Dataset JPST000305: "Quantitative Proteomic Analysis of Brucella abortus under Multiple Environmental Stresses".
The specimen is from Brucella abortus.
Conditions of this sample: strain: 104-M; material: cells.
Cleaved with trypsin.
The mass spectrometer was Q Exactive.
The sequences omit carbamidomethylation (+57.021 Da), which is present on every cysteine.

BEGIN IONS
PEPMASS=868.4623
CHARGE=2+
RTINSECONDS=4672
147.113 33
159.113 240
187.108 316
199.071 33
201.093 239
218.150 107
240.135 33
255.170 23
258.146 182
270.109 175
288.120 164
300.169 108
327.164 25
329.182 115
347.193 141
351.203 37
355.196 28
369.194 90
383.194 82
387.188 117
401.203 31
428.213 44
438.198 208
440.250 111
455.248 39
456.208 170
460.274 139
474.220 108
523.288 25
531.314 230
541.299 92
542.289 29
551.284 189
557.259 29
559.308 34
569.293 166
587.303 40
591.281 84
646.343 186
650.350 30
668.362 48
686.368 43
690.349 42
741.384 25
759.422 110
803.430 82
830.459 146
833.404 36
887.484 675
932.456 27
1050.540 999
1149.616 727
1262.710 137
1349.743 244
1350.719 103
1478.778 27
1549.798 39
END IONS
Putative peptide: SVAESIVYGALDAIEAK
Probability correct: 99%
Modifications: none; Elemental formula: C77H126N18O27; Explained intensity: 76%; Backbone bonds with an ion: 15 of 16; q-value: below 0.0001; From protein: Small ribosomal subunit protein uS7 (rpsG, Q57CQ4); Species: Brucella abortus; Neutral mass: 1734.910 Da; Order not shown by the fragments: S1-V2
Assignments: 147.113 is y1, 159.113 is a2, 187.108 is b2, 218.150 is y2, 240.135 is b3-H2O, 258.146 is b3, 270.109 is int(AES-H2O), 288.120 is int(AES), 329.182 is y3-H2O, 347.193 is y3, 387.188 is b4, 401.203 is int(AESI), 456.208 is b5-H2O, 460.274 is y4, 474.220 is b5, 531.314 is y5, 559.308 is a6, 569.293 is b6-H2O, 587.303 is b6, 646.343 is y6, 668.362 is b7-H2O, 686.368 is b7, 759.422 is y7, 830.459 is y8, 887.484 is y9, 1050.540 is y10, 1149.616 is y11, 1262.710 is y12, 1349.743 is y13, 1478.778 is y14, 1549.798 is y15